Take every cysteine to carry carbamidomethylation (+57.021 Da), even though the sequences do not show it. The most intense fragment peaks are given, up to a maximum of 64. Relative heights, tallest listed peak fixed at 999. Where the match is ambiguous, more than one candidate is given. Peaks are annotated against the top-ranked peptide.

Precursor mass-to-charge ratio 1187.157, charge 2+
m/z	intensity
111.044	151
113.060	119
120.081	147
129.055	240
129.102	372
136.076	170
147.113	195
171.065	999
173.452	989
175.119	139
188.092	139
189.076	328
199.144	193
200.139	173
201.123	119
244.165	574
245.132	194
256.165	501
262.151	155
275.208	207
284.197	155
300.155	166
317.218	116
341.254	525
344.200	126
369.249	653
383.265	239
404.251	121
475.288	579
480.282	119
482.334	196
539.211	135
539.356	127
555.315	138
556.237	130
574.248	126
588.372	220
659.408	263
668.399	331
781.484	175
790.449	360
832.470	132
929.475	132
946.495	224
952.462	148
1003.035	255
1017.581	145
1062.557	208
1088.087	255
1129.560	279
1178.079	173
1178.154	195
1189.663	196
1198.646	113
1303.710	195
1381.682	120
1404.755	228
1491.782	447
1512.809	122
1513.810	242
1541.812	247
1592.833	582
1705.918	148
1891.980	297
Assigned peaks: y1 (147.113), y2 (275.208), y3 (404.251), y4 (475.288), y5 (588.372), y6 (659.408), y7 (790.449), y9 (1017.581), y11 (1189.663), y12 (1303.710), y13 (1404.755), y14 (1491.782), y15 (1592.833), y16 (1705.918), y18 (1891.980), y18^2+ (946.495), y19^2+ (1003.035), y21^2+ (1088.087), b2 (199.144), b3 (256.165), b4 (369.249), b5 (482.334), b6 (539.356), b7 (668.399), b8 (781.484), y1-H2O (129.102), a4 (341.254), parent-H2O^2+ (1178.154), internal-GII (284.197), internal-IGE (300.155), internal-VGII (383.265)
Match: VVGIIGELTSTNTAQVMAIAEKK (99%)
Modifications: none; Intensity explained: 54%; Bond coverage: 19 of 22; Species: Sulfurospirillum multivorans; Precursor neutral mass: 2372.299 Da; Order taken from the database: T13-A14, Q15-V16

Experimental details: Species in the dataset: Sulfurospirillum multivorans and Sulfurospirillum cavolei NBRC 109482. The sample: material: cells; extract: crude extract, short SDS gel cleanup. The proteins had been digested by trypsin. Peptides were fragmented with HCD and the spectra were recorded on Orbitrap Fusion.